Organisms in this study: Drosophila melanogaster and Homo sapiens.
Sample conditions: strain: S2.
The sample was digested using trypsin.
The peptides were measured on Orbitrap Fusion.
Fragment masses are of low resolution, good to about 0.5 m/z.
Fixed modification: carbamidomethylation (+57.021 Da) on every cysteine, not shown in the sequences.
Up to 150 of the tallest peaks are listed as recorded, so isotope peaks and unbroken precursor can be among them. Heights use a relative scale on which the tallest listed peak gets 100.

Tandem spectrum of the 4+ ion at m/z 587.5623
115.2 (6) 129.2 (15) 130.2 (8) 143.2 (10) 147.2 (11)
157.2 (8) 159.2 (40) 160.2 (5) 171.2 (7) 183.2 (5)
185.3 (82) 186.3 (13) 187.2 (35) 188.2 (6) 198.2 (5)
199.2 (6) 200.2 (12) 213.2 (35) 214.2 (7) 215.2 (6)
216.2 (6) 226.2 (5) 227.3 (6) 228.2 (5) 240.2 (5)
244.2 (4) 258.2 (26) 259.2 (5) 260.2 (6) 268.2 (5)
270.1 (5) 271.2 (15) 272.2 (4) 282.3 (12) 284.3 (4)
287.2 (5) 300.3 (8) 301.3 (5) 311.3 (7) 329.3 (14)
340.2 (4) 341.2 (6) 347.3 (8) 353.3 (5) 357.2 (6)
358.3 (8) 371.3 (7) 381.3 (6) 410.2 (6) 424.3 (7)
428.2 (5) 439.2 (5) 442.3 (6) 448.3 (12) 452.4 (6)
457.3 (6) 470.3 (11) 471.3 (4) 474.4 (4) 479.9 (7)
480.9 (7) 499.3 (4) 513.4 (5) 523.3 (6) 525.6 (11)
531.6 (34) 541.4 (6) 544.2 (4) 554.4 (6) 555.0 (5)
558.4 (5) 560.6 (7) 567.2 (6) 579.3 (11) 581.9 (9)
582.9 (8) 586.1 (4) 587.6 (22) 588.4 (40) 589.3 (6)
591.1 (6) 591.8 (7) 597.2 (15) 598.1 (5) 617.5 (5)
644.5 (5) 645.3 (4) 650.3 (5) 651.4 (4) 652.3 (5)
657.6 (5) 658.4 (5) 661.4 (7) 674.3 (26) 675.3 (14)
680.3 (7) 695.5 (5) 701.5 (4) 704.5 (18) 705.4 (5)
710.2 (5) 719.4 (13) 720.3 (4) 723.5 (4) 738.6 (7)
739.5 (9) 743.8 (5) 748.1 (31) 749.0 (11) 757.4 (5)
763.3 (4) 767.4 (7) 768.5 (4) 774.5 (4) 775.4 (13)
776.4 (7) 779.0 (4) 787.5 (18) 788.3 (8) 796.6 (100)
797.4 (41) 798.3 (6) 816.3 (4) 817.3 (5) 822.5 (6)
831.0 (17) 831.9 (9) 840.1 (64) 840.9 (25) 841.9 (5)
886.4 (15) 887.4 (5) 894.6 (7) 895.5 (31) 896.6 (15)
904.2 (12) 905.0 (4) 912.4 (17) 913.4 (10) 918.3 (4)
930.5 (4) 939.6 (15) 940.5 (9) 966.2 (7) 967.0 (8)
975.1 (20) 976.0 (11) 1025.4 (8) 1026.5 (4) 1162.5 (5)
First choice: IVSVAAQSPSSSAHLHTPETSLK
Assignment confidence: 99%
Mods: none
Formula: C101H167N29O35
Monoisotopic mass: 2346.2179 Da
Mass error: +0.9 ppm
Intensity explained: 40%
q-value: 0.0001
Organism: Drosophila melanogaster
Stretches of unproven order: I1-V2, S11-A13, H14-L15
Peak assignments: 147.2 is y(1), 260.2 is y(2), 347.3 is y(3), 448.3 is y(4), 674.3 is y(6), 775.4 is y(7), 912.4 is y(8), 1162.5 is y(10), 581.9 is y(10) 2+, 704.5 is y(13) 2+, 748.1 is y(14) 2+, 796.6 is y(15) 2+, 531.6 is y(15) 3+, 840.1 is y(16) 2+, 904.2 is y(17) 2+, 939.6 is y(18) 2+, 975.1 is y(19) 2+, 213.2 is b(2), 300.3 is b(3), 200.2 is b(4) 2+, 470.3 is b(5), 541.4 is b(6), 886.4 is b(18) 2+, 329.3 is y(3)-H2O, 831.0 is y(16)-H2O 2+, 282.3 is b(3)-H2O, 185.3 is a(2), 471.3 is b(5) 13C, 675.3 is y(6) 13C, 776.4 is y(7) 13C, 913.4 is y(8) 13C